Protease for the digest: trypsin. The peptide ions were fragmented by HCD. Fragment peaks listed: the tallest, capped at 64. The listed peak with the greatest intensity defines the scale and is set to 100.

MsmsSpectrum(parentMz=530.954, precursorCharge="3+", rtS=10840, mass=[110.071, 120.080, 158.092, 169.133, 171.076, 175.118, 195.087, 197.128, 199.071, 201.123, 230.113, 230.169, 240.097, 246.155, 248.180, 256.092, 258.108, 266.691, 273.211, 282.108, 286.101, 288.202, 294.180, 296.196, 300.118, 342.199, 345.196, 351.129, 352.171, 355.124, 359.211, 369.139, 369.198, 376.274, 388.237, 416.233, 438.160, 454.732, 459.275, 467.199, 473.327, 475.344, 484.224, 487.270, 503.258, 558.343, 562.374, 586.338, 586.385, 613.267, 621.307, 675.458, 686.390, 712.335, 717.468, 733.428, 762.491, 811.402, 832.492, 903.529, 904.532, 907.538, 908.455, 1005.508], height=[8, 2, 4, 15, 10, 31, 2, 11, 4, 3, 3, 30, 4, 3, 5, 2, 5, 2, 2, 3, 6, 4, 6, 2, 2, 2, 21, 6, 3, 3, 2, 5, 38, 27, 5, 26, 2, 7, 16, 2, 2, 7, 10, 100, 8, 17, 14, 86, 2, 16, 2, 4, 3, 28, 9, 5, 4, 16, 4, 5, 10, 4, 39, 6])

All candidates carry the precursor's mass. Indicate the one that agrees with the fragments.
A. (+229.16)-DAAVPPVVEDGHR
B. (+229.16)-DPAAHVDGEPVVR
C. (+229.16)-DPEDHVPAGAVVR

(+229.16)-DAAVPPVVEDGHR, listed as A.

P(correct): 0.99
Peak annotations: H immonium = 110.071, y1-NH3+ = 158.092, int. VP-CO = 169.133, y1+ = 175.118, int. GH = 195.087, int. VP = 197.128, tag ion = 230.169, int. VPP = 294.180, int. PVV = 296.196, b1+ = 345.196, y3-NH3+ = 352.171, y3+ = 369.198, a2+ = 388.237, b2+ = 416.233, y8++ = 454.732, a3+ = 459.275, y4-NH3+ = 467.199, y4+ = 484.224, b3+ = 487.270, y9++ = 503.258, a4+ = 558.343, b4+ = 586.338, y5+ = 613.267, y6+ = 712.335, y7+ = 811.402, y8+ = 908.455, y9+ = 1005.508